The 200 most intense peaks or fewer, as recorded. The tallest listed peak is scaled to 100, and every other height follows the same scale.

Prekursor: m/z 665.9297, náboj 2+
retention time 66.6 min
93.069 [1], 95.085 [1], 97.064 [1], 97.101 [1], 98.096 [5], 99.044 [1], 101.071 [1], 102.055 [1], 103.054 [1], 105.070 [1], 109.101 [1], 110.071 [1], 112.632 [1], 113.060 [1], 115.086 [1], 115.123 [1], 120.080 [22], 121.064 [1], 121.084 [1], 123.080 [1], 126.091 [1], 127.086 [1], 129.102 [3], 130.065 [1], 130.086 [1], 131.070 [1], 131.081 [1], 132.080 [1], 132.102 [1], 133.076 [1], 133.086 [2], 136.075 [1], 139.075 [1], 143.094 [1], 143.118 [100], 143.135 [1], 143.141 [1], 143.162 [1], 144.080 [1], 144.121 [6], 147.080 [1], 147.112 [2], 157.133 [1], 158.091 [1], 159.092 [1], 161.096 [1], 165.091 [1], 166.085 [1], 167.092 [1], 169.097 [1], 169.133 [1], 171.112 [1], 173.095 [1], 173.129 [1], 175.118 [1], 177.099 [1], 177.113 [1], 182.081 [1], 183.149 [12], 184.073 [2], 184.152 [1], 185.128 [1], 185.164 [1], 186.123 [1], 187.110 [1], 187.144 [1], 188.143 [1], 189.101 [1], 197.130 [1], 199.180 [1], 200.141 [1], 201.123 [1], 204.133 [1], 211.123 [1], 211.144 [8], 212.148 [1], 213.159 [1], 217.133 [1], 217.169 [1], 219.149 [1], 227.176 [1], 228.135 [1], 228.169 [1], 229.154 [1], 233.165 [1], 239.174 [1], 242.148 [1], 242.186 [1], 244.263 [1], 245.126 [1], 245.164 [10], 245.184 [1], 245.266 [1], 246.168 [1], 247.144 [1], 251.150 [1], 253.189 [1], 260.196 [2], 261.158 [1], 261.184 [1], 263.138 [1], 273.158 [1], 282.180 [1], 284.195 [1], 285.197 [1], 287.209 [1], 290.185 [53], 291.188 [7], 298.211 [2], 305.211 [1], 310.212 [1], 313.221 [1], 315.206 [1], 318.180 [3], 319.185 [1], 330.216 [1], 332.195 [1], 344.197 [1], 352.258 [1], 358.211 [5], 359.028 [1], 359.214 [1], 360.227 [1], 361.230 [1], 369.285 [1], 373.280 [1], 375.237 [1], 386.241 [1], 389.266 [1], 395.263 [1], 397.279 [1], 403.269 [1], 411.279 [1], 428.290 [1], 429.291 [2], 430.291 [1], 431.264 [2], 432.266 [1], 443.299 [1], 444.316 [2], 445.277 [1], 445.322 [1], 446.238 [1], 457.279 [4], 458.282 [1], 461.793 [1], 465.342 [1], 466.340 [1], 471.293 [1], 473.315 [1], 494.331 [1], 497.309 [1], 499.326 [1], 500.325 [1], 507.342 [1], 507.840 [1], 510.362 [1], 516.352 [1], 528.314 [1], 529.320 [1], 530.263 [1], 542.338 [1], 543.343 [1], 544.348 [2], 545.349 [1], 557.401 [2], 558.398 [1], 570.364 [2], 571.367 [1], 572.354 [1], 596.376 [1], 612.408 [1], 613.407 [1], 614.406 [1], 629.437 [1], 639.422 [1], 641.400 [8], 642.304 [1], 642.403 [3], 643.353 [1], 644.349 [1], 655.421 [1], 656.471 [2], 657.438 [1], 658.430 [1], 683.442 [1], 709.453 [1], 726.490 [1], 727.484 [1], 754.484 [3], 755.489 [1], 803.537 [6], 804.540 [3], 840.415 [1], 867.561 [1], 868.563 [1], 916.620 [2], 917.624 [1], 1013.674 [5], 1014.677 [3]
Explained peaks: 147.112 y1 +K, 260.196 y2 +L, 373.280 y3 +L, 444.316 y4 +A, 557.401 y5 +L, 656.471 y6 +V, 803.537 y7 +F, 916.620 y8 +L, 1013.674 y9 +P, 507.342 y9²⁺, 171.112 b1 +[+57.0215]-L, 318.180 b2 +F, 528.314 b4 +PL, 129.102 y1-H2O, 130.086 y1-NH3, 242.186 y2-H2O, 143.118 a1, 290.185 a2, 500.325 a4, 157.133 LA-CO internal, 183.149 PL-CO internal, 185.128 LA internal, 185.164 VL-CO internal, 199.180 LL-CO internal, 211.144 PL internal, 213.159 VL internal, 217.133 FP-CO internal, 219.149 FV-CO internal, 227.176 LL internal, 233.165 LF-CO internal, 245.126 FP internal, 247.144 FV internal, 261.158 LF internal, 284.195 VLA internal, 298.211 LAL internal, 358.211 FPL internal, 360.227 LFV internal, 397.279 VLAL internal, 431.264 FVLA internal, 457.279 PLFV internal, 570.364 PLFVL internal, 641.400 PLFVLA internal, 120.080 immonium F, 121.084 immonium F M+1, 184.152 PL-CO internal M+1, 212.148 PL internal M+1, 285.197 VLA internal M+1, 291.188 a2 M+1, 319.185 b2 M+1, 359.214 FPL internal M+1, 361.230 LFV internal M+1, 432.266 FVLA internal M+1, 445.322 y4 M+1, 458.282 PLFV internal M+1, 507.840 y9²⁺ M+1, 529.320 b4 M+1, 558.398 y5 M+1, 571.367 PLFVL internal M+1, 642.403 PLFVLA internal M+1, 804.540 y7 M+1, 917.624 y8 M+1, 1014.677 y9 M+1
Peptide call: [+57.0215]-LFPLFVLALLK
Certainty: fair, 75%
Observed mass: 1329.845 Da

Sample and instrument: Proteolytic enzyme: trypsin. The fragments were produced by HCD.